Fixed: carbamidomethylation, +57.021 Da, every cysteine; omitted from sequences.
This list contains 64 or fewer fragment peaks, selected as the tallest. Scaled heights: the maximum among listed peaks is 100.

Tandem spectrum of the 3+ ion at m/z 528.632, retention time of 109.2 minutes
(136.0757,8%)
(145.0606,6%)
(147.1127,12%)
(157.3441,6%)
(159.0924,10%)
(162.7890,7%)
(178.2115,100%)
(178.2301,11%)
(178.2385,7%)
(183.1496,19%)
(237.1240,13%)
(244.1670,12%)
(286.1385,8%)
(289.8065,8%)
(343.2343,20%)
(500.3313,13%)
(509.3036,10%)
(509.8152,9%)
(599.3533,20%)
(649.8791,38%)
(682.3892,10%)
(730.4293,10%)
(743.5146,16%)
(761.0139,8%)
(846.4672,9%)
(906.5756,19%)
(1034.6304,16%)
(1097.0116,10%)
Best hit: DGLTYQYLIRLTK
Estimated confidence: confident
Close rivals: nothing close
Formula: C73H118N18O21
Calculated mass: 1582.8719 Da
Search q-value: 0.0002
Observed mass: 1582.874 Da
Residues whose order the peaks leave open: D1-L3, L8-T12
Annotated peaks: 136.0757 [immonium Y], 145.0606 [a_2], 147.1127 [y_1], 286.1385 [b_3], 343.2343 [y_3-H2O], 509.3036 [y_8-NH3^2], 599.3533 [y_9^2], 649.8791 [y_10^2], 743.5146 [y_6], 906.5756 [y_7], 1034.6304 [y_8]

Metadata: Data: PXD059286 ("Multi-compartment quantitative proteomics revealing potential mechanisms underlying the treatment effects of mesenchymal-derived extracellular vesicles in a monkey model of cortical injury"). The biological source of the sample is Macaca mulatta. Digestion protease: trypsin. Fragmentation by HCD; spectra measured on Orbitrap Fusion Lumos.